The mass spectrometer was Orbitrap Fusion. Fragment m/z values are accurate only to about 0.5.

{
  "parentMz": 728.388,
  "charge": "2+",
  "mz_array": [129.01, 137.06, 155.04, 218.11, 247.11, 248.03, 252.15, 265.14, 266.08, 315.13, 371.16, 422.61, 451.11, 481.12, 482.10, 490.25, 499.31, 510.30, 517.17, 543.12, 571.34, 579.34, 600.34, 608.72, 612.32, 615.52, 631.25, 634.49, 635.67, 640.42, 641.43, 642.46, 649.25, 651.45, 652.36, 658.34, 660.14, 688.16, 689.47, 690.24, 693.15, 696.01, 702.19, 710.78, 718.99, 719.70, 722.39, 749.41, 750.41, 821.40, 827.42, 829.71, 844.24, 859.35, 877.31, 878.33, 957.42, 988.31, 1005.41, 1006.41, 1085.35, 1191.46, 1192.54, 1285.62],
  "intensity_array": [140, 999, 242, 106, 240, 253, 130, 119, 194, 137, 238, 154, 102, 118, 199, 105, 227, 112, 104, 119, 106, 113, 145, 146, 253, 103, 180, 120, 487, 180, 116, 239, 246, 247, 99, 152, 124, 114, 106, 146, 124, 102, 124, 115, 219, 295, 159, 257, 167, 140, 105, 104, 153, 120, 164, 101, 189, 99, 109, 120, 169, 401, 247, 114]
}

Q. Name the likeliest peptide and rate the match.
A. K[Label:13C(6)15N(2)]QWQQHIQSEK[Label:13C(6)15N(2)]
Estimated probability: 99%
Runners-up: none

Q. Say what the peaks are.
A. 155.04 = y1, 371.16 = y3, 499.31 = y4, 612.32 = y5, 749.41 = y6, 877.31 = y7, 1005.41 = y8, 1191.46 = y9, 265.14 = b2, 451.11 = b3, 579.34 = b4, 844.24 = b6, 957.42 = b7, 1085.35 = b8, 137.06 = y1-H2O, 266.08 = y2-H2O, 481.12 = y4-H2O, 482.10 = y4-NH3, 859.35 = y7-H2O, 247.11 = b2-H2O, 248.03 = b2-NH3, 690.24 = b5-NH3, 827.42 = b6-NH3, 651.45 = b10²⁺ or y10-H2O²⁺, 878.33 = y7 M+1, 1192.54 = y9 M+1

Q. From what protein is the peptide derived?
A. Zinc finger CCCH domain-containing protein 7B (ZC3H7B, Q9UGR2), residues 855 to 865.

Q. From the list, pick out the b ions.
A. b2, b3, b4, b6, b7 and b8.